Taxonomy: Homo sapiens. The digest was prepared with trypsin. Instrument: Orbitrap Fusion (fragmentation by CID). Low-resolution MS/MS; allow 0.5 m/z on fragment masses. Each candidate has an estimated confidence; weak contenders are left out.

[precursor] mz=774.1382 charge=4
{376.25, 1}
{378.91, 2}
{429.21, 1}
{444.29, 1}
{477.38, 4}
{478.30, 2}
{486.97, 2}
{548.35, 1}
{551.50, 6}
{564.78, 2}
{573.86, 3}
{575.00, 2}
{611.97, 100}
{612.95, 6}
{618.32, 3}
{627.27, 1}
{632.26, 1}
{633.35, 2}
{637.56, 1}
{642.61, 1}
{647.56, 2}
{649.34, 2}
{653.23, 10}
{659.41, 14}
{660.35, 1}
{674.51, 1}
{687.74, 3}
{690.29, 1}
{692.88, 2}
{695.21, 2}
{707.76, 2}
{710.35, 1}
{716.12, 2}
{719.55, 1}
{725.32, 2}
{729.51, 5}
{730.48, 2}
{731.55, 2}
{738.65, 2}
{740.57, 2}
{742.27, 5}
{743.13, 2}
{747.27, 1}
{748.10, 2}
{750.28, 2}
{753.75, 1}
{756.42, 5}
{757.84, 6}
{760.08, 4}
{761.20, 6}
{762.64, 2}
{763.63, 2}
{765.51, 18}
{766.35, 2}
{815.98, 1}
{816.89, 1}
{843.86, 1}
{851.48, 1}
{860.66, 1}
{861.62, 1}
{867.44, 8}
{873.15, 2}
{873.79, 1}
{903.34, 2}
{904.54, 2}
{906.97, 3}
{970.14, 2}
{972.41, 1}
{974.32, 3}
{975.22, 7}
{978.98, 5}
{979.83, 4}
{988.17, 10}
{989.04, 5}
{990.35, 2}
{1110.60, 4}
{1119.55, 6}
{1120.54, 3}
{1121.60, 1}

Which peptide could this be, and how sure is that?
(tmt)-GEGDAPFSEPGTTSTQRPSSPETATK(tmt)
P(correct): 0.99

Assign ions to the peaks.
477.38 y2, 653.23 y17-H2O+++, 659.41 b5, 660.35 b5 13C, 756.42 b6, 988.17 y17++, 1119.55 b9, 1120.54 b9 13C

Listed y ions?
y2 and y17.

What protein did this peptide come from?
Serine/arginine repetitive matrix protein 2 (SRRM2, Q9UQ35), residues 304 to 329.

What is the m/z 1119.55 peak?
For m/z 1119.55, the assignment is b9: the first 9 residues (GEGDAPFSE), charge 1+.

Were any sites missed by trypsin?
None.